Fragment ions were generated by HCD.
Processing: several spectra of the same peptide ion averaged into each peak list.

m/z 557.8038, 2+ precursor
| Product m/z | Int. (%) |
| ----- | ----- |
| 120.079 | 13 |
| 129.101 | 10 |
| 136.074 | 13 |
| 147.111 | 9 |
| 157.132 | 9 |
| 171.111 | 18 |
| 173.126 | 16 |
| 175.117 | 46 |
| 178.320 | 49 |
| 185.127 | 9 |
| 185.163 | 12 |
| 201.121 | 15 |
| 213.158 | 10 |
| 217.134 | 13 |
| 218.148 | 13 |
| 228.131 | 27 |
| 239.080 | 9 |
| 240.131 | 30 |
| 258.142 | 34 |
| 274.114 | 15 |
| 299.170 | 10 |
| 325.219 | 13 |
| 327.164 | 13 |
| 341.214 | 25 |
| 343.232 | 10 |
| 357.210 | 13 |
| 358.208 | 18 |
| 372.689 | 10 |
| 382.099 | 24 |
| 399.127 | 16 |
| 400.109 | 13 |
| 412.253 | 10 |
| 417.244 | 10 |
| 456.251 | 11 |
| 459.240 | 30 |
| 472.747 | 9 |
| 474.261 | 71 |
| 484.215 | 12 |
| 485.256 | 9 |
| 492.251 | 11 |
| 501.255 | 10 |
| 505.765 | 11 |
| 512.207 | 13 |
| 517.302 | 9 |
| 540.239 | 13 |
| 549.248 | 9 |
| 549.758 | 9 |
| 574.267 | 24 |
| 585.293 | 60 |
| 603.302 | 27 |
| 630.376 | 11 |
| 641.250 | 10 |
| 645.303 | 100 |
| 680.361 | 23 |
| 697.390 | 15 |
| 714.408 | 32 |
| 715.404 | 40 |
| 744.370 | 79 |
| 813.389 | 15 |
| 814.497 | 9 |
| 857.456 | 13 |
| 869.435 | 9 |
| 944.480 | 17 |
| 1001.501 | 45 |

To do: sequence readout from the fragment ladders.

Precursor neutral mass is 1113.593 Da (m/z 557.8038, charge state 2+).

Series: y; read from: C-terminus; start: water plus a proton (19.018):
y1 175.117: +156.099 = R
y3 459.240: +284.123 = a gap consistent with F + H
y4 574.267: +115.027 = D
y5 645.303: +71.036 = A
y6 744.370: +99.067 = V
y7 857.456: +113.086 = L/I
y8 944.480: +87.024 = S
y9 1001.501: +57.021 = G
The last y ion falls 113.10 short of MH+, which corresponds to L/I

b ladder, starting at 1.007 for a proton, read from the N-terminus:
b2 171.111: +170.104 = a gap consistent with A + V, or G + L/I
b3 258.142: +87.031 = S

Reading, N- to C-terminus: LGSLVAD<gap 284.123>R (unresolved stretches are given as masses). Read L as L or I.

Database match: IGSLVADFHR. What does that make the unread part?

Gap 284.123 -> FH (284.127)
Its calculated mass is 1113.593 Da, and the precursor gives 1113.593.

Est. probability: 99%
Marked peaks: y1 +R at 175.117 | y3 +FH at 459.240 | y4 +D at 574.267 | y5 +A at 645.303 | y6 +V at 744.370 | y6^2 at 372.689 | y7 +L at 857.456 | y8 +S at 944.480 | y8^2 at 472.747 | y9 +G at 1001.501 | y9^2 at 501.255 | b2 +IG at 171.111 | b3 +S at 258.142 | y9-18^2 at 492.251 | b3-18 at 240.131 | internal GSLV at 357.210 | imm F at 120.079